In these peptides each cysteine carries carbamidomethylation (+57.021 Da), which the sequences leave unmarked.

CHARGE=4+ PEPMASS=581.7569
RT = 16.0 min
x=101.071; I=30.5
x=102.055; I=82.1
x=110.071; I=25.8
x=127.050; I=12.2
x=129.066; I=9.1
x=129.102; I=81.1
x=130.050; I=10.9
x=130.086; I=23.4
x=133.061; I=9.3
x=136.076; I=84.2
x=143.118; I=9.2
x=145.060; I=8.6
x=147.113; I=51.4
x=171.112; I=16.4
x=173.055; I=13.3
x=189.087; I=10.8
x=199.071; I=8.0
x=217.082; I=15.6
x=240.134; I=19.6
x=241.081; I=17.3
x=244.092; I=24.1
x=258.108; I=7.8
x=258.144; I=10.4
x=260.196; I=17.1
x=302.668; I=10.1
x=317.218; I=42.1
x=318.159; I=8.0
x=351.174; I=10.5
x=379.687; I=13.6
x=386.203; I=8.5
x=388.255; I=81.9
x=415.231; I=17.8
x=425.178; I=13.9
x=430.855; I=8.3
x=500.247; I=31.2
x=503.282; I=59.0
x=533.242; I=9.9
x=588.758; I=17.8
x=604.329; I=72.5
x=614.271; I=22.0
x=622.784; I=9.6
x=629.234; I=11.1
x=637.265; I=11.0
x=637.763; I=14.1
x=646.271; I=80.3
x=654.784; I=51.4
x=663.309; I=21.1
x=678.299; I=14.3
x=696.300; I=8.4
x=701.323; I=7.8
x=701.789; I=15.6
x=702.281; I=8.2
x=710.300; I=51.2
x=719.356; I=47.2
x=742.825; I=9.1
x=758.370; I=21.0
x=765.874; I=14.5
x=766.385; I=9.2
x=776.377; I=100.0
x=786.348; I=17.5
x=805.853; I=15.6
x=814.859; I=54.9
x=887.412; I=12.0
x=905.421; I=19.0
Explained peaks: nothing assigned
Putative peptide: no reliable match
Observed mass: 2322.998 Da

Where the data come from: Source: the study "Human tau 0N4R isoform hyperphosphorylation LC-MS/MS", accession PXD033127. In terms of species, the sample is from Homo sapiens. The sample was digested using trypsin. Data were collected on Q Exactive.